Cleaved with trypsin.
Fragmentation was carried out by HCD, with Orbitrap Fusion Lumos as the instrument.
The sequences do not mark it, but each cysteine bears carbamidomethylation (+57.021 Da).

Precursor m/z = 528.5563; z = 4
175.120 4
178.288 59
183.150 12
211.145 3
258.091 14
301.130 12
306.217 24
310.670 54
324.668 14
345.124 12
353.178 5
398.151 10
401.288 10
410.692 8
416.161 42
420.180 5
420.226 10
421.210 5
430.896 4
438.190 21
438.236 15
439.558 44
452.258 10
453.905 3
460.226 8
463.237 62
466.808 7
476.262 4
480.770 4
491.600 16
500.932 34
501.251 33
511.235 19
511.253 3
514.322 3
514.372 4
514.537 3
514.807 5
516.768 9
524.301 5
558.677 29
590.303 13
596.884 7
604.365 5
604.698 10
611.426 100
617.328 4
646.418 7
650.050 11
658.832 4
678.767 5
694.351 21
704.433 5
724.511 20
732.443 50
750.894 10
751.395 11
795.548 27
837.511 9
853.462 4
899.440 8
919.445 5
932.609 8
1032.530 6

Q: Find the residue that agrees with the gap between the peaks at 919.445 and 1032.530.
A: Subtraction gives 113.085, which matches the residue mass of leucine or isoleucine (L/I) (113.084).

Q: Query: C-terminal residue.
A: R = arginine.

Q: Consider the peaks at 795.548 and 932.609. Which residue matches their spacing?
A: For a gap of 137.061, the match is histidine (H), with residue mass 137.059.

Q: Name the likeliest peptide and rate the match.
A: YHHPIGDVLFHALPILLR - secure

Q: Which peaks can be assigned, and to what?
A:
m/z 611.43: y5
m/z 463.24: b12^3
m/z 732.44: y13^2
m/z 439.56: b11^3
m/z 500.93: b13^3
m/z 558.68: y15^3
m/z 795.55: y7
m/z 306.22: y5^2
m/z 438.19: b3
m/z 694.35: b12^2
m/z 724.51: y6
m/z 324.67: b5^2
m/z 590.30: b10^2
m/z 301.13: b2
m/z 183.15: internal-PI-CO
m/z 751.40: b13^2 iso1
m/z 650.05: y17^3
m/z 401.29: y3
m/z 604.70: y16^3 iso1
m/z 750.89: b13^2
m/z 516.77: b9^2
m/z 837.51: y15^2
m/z 460.23: b8^2
m/z 410.69: b7^2
m/z 932.61: y8
m/z 466.81: y8^2
m/z 596.88: y10^2
m/z 646.42: y11^2
m/z 1032.53: b9
m/z 420.18: b3-H2O
m/z 353.18: b6^2
m/z 604.37: y16^3
m/z 524.30: prec-NH3^4
m/z 919.45: b8
m/z 514.37: y4
m/z 175.12: y1
m/z 658.83: b11^2
m/z 211.15: internal-PI

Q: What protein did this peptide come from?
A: Replication restart protein PriA (priA, P17888), residues 88 to 105.